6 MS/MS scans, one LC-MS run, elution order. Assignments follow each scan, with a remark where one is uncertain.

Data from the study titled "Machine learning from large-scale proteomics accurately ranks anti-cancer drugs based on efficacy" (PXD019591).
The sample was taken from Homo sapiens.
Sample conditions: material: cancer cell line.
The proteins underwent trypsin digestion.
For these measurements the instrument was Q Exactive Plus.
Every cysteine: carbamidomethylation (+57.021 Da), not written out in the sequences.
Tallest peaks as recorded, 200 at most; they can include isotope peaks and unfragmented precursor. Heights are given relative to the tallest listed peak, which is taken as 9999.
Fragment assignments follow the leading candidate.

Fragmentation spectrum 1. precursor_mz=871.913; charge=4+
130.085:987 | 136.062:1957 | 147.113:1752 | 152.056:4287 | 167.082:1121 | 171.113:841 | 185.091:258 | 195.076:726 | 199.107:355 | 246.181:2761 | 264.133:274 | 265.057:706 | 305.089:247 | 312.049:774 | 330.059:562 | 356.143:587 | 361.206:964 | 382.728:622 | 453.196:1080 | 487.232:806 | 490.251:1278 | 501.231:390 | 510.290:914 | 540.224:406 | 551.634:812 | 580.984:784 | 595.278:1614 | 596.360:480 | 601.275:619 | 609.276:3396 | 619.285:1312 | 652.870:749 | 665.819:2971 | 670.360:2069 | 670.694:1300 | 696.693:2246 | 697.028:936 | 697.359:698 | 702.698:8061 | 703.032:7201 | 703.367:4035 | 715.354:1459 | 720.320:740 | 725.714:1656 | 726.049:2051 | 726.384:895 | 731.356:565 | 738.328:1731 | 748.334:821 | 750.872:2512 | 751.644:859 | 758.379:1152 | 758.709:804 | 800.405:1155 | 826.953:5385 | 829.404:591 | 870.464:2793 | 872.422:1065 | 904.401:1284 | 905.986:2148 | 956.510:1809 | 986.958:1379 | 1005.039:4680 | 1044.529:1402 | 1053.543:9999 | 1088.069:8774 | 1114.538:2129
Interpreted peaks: y5 = 596.360, y7²⁺ +PA = 382.728, y10²⁺ +PAS = 510.290, y13²⁺ +TLA = 652.870, y16²⁺ +PNH = 826.953, y16³⁺ = 551.634, y18²⁺ +AS = 905.986, y19²⁺ +T = 956.510, y20²⁺ +P = 1005.039, y20³⁺ = 670.360, y22³⁺ +PS(+79.97) = 758.379, b2 +TP = 199.107, b7 = 738.328, y22-H3PO4²⁺ = 1088.069, b7-H2O = 720.320, b9-H3PO4 = 904.401, b11-H3PO4 = 1114.538, a2 = 171.113, internal PEE = 356.143, internal PPEE = 453.196, y20³⁺ M+1 = 670.694, y22³⁺ M+1 = 758.709
Ranking:
1) TPSPPEEPS(+79.97)PLPS(+79.97)PTASPNHTLAPASPAPARPR, fair, 80%
2) TPS(+79.97)PPEEPSPLPS(+79.97)PTASPNHTLAPASPAPARPR, speculative, 5%
These differ only in where the modification sits.

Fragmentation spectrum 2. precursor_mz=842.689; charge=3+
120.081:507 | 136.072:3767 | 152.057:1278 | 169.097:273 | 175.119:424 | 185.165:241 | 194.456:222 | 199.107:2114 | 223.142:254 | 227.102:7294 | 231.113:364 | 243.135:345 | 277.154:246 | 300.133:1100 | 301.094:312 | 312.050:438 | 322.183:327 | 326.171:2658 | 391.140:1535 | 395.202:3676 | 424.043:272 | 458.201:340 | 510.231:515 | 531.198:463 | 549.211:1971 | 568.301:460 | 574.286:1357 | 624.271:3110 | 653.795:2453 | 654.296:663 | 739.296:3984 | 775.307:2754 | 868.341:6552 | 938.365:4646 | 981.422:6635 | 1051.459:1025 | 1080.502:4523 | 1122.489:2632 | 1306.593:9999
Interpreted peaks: y1 +R = 175.119, y3 +YG = 395.202, y4 +D = 510.231, y5 +N = 624.271, y6 +D = 739.296, y7 +E = 868.341, y8 +L = 981.422, y9 +V = 1080.502, y11 +PE = 1306.593, y11²⁺ = 653.795, b2-H3PO4 = 231.113, b3-H3PO4 = 391.140, b5-H3PO4 = 549.211, b7-H3PO4 = 775.307, b8-H3PO4 = 938.365, b9-H3PO4 = 1051.459, b10-H3PO4 = 1122.489, a2 = 301.094, internal AP = 169.097, internal TP = 199.107, internal PE = 227.102, internal LE = 243.135, internal YL = 277.154, internal PEV = 326.171, internal PEYLA = 574.286, immonium F = 120.081, immonium Y = 136.072, y11²⁺ M+1 = 654.296
Ranking:
1) T(+79.97)FCGTPEYLAPEVLEDNDYGR, fair, 75%
2) TFCGT(+79.97)PEYLAPEVLEDNDYGR, speculative, 20%
These differ only in where the modification sits.

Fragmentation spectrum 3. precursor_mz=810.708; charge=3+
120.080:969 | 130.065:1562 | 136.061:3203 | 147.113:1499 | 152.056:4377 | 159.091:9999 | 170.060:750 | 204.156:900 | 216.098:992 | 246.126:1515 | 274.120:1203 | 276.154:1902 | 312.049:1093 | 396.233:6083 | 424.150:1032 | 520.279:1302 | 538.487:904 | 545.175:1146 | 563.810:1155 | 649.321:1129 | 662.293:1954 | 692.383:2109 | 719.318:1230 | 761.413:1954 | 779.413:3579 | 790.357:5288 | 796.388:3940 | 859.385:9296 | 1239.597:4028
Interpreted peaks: y1 +K = 147.113, y2 +E = 276.154, y4 +MI = 520.279, y5 +E = 649.321, y6 +F = 796.388, y10 = 1239.597, b6 = 662.293, b7 +G = 719.318, b8 +A = 790.357, y2-NH3²⁺ = 130.065, b4-H3PO4 = 396.233, b8-H3PO4 = 692.383, b9-H3PO4 = 779.413, b9-H2O = 859.385, internal NT = 216.098, immonium F = 120.080, immonium W = 159.091
Ranking:
1) RGS(+79.97)LPAGASWQNTDLFEMIEK, firm, 99%

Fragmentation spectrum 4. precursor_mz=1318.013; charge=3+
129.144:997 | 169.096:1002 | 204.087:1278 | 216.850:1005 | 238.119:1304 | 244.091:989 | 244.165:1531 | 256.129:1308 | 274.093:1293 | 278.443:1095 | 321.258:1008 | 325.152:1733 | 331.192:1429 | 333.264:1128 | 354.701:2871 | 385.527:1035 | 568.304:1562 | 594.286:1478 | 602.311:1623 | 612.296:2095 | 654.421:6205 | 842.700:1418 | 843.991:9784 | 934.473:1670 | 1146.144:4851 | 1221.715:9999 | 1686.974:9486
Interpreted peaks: y2 +PK = 244.165, y6 = 654.421, y12 = 1221.715, y17 = 1686.974, y17²⁺ = 843.991, y23²⁺ = 1146.144, b3-H3PO4 = 238.119, b4-H3PO4 = 325.152, b7-H3PO4 = 612.296, internal PA = 169.096, internal PAS = 256.129, internal PGLTAQ = 568.304
Ranking:
1) S(+79.97)PASSSLPAFLPTTHSPPGPQQPPASLPGLTAQPLLSPK, speculative, 20%
2) SPASSSLPAFLPTTHS(+79.97)PPGPQQPPASLPGLTAQPLLSPK, speculative, 15%
3) SPASSS(+79.97)LPAFLPTTHSPPGPQQPPASLPGLTAQPLLSPK, speculative, 10%
4) SPASSSLPAFLPT(+79.97)THSPPGPQQPPASLPGLTAQPLLSPK, speculative, 5%
These differ only in where the modification sits.

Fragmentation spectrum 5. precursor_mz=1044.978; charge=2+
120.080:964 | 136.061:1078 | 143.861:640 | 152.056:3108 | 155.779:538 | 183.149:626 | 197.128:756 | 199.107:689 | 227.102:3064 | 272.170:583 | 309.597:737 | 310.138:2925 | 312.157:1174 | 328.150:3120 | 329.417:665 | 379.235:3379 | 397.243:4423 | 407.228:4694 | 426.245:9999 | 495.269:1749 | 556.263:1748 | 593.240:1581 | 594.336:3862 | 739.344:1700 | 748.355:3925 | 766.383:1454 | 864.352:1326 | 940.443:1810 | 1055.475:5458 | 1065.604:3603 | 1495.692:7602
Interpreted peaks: y2 +PR = 272.170, y4 +PG = 426.245, y5 +S(+79.97) = 593.240, y8 +GDV = 864.352, b3 +(-17.03)-QIS = 312.157, y5-H3PO4 = 495.269, y6-H3PO4 = 594.336, y8-H3PO4 = 766.383, y10-H3PO4 = 940.443, y11-H3PO4 = 1055.475, y15-H3PO4 = 1495.692, y15-H3PO4²⁺ = 748.355, b4-H2O = 407.228, a2 = 197.128, internal PE-CO = 199.107, internal PE = 227.102, internal PET-H2O = 310.138, internal PET = 328.150
Ranking:
1) (-17.03)-QISLAPETLDSSGDVS(+79.97)PGPR, good, 90%

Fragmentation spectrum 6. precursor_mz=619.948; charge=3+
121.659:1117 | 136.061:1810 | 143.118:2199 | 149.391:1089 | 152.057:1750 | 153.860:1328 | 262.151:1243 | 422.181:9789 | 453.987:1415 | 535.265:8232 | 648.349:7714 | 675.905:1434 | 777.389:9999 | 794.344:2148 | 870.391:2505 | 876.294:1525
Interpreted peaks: y2 +SR = 262.151, y3 +C = 422.181, y4 +I = 535.265, y5 +I = 648.349, y6 +E = 777.389, b9-H3PO4 = 870.391, a2 = 143.118
Ranking:
1) GLGTDEDS(+79.97)LIEIICSR, fair, 70%
2) GLGT(+79.97)DEDSLIEIICSR, speculative, 20%
These differ only in where the modification sits.